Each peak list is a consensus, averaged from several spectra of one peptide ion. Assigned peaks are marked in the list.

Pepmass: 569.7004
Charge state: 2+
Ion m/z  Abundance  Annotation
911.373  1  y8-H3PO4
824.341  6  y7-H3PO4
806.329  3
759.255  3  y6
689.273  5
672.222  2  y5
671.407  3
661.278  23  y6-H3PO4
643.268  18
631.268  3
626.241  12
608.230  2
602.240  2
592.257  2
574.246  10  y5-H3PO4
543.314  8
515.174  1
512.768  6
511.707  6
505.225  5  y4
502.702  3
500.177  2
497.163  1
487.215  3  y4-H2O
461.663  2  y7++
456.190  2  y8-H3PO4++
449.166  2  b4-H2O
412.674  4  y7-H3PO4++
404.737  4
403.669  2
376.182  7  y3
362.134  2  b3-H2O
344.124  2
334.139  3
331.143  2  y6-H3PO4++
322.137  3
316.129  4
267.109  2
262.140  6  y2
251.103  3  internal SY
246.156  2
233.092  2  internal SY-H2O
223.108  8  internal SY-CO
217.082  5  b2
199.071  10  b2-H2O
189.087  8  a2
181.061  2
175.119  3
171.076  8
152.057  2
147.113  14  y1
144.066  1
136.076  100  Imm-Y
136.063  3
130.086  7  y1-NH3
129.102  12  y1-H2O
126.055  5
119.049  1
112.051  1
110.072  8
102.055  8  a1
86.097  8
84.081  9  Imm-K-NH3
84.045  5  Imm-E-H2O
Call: ESYSS[Phospho]ENDK
Confidence: 60%
Other contenders: ESYS[Phospho]SENDK (40%)
From protein: T-protein (tyrA, P07023) | Taxon: Escherichia coli

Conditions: Sample origin: Escherichia coli. Precursor fragmentation: HCD.